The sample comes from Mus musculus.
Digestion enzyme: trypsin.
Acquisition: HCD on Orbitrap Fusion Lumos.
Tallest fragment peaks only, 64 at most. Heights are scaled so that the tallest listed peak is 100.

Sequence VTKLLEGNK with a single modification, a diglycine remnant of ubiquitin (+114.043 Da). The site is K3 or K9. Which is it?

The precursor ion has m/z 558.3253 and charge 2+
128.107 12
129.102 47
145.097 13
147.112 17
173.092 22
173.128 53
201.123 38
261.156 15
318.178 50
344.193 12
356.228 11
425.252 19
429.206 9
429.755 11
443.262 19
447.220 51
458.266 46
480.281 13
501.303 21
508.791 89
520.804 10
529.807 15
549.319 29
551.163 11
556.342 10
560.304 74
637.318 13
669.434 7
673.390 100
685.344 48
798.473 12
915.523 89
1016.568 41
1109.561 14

The peptide is VTK(gg)LLEGNK; the site is K3. Judged by y(4) at 447.220, y(5) at 560.304 and y(6) at 673.390, the fit is to K3 and not to K9.

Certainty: 0.99
Assignments:
m/z 129.102: y(1)-H2O
m/z 147.112: y(1)
m/z 173.128: a(2)
m/z 201.123: b(2)
m/z 261.156: y(2)
m/z 318.178: y(3)
m/z 344.193: internal-TK(gg)
m/z 356.228: internal-K(gg)L
m/z 425.252: b(3)-H2O
m/z 429.206: y(4)-H2O
m/z 443.262: b(3)
m/z 447.220: y(4)
m/z 458.266: y(7)++
m/z 508.791: y(8)++
m/z 549.319: precursor-H2O++
m/z 556.342: b(4)
m/z 560.304: y(5)
m/z 669.434: b(5)
m/z 673.390: y(6)
m/z 798.473: b(6)
m/z 915.523: y(7)
m/z 1016.568: y(8)